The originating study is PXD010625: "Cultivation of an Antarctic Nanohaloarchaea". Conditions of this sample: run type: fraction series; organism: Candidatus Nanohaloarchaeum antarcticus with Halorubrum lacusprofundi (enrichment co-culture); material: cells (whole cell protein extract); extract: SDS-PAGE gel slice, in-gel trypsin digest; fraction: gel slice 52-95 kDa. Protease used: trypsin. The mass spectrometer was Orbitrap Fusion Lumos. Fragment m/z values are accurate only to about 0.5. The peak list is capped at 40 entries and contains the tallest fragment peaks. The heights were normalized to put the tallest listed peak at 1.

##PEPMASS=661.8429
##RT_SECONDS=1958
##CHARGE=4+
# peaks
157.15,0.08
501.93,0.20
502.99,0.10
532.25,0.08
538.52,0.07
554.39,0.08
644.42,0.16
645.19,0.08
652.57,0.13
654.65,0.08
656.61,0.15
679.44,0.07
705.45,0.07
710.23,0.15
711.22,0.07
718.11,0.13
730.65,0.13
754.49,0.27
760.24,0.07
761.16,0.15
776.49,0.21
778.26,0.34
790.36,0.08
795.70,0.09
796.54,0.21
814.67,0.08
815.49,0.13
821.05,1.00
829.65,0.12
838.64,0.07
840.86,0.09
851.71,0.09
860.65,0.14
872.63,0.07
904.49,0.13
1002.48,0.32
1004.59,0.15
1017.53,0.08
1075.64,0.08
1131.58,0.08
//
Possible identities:
* AIEAAERPVC(+57.02)LFGGGVIKADASDAAR (prob. 0.90)
Mods: carbamidomethylation on C10
Formula: C113H186N34O37S
Monoisotopic mass: 2643.3439 Da
Precursor error: -0.5 ppm
Matched intensity: 42%
Bonds covered: 10 of 25
Observed mass: 2643.342 Da
Assignments: 821.05 = y24+++; 754.49 = y22+++; 776.49 = y8; 644.42 = y14++; 730.65 = y21+++; 718.11 = y15++; 904.49 = y9; 1017.53 = y10; 157.15 = a2 or y1-H2O; 814.67 = b16++; 679.44 = b12++; 705.45 = y7; 838.64 = b8